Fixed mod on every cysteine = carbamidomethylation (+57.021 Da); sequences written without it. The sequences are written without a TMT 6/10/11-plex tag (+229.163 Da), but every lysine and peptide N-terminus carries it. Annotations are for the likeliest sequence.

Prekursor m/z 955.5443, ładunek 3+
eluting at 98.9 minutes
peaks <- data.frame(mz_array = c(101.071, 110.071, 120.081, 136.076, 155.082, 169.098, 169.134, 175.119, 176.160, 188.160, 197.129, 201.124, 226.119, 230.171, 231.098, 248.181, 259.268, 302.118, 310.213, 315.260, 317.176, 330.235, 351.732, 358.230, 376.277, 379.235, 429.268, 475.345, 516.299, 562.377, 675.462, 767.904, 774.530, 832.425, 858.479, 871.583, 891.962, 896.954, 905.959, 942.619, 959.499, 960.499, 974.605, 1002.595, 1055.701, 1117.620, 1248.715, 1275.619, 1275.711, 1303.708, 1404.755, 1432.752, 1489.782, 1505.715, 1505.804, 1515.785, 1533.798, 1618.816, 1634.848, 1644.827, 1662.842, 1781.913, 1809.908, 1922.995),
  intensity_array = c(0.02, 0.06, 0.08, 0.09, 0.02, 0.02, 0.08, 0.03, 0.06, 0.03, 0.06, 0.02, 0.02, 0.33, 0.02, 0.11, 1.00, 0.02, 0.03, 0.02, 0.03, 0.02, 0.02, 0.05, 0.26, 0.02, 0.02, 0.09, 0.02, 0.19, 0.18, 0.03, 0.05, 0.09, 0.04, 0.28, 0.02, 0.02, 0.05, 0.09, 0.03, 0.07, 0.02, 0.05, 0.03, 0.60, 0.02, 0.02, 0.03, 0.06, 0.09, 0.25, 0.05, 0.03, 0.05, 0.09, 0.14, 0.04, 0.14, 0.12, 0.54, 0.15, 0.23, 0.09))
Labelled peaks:
376.277 y(1)+
475.345 y(2)+
562.377 y(3)+
675.462 y(4)+
774.530 y(5)+
871.583 y(6)+
942.619 y(7)+
1055.701 y(8)+
358.230 b(1)+
429.268 b(2)+
516.299 b(3)+
1002.595 b(5)+
1117.620 b(6)+
1303.708 b(7)+
1432.752 b(8)+
1533.798 b(9)+
1662.842 b(10)+
1809.908 b(11)+
1922.995 b(12)+
1515.785 b(9)-H2O+
1644.827 b(10)-H2O+
896.954 b(11)-NH3++
330.235 a(1)+
974.605 a(5)+
1275.711 a(7)+
1404.755 a(8)+
1505.804 a(9)+
1634.848 a(10)+
1781.913 a(11)+
169.098 int(AP)
169.134 int(PV-CO)
197.129 int(PV)
201.124 int(LS)
231.098 int(ET)
310.213 int(PVL)
101.071 imm Q
120.081 imm F
230.171 intact tag
Putative peptide: QASKEDWETEFLAPVLSVK
Confidence in the match: 90%
Molecular formula: C123[13C]12H213N26[15N]3O38
Precursor mass error: +6.0 ppm
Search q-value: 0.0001
From protein: Gamma-glutamyl phosphate reductase (proA, P39821)
Organism: Bacillus subtilis
Observed mass: 2863.611 Da
Residues the ladder does not order: K4-E5

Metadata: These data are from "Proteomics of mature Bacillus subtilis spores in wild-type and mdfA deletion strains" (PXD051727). The sample under study is from Bacillus subtilis PY79. Sample details: strain: PY79; material: mature spores; extract: high pH reversed-phase peptide fraction; fraction: 5. Digestion protease: trypsin. Acquisition instrument: Orbitrap Fusion.